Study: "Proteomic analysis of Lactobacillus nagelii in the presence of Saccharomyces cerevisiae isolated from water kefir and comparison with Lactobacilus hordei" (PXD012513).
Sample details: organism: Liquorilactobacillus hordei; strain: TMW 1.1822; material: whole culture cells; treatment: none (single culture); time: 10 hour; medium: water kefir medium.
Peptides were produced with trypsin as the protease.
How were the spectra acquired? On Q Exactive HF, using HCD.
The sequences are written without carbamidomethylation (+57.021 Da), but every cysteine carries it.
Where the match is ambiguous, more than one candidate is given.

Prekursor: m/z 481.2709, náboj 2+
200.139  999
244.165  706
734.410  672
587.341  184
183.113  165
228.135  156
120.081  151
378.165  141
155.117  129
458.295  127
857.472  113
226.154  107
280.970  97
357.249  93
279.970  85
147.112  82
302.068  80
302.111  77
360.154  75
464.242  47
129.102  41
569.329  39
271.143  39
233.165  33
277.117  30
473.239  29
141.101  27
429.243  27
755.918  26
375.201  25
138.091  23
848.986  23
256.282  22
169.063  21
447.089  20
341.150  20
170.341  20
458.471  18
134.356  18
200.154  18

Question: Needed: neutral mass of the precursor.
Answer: 960.527 Da, from (m/z − 1.00728) × 2.

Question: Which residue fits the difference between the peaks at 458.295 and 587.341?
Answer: Difference 129.046, in line with glutamate (E) (residue mass 129.043).

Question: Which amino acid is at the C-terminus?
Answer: Lysine (K).

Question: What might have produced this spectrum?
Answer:
  NLFETLPK (firm, 99%)

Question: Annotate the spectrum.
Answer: 147.112: y(1), 244.165: y(2), 357.249: y(3), 458.295: y(4), 587.341: y(5), 734.410: y(6), 228.135: b(2), 375.201: b(3), 129.102: y(1)-H2O, 226.154: y(2)-H2O, 569.329: y(5)-H2O, 200.139: a(2), 277.117: FE internal, 360.154: FET-H2O internal, 378.165: FET internal, 120.081: imm. F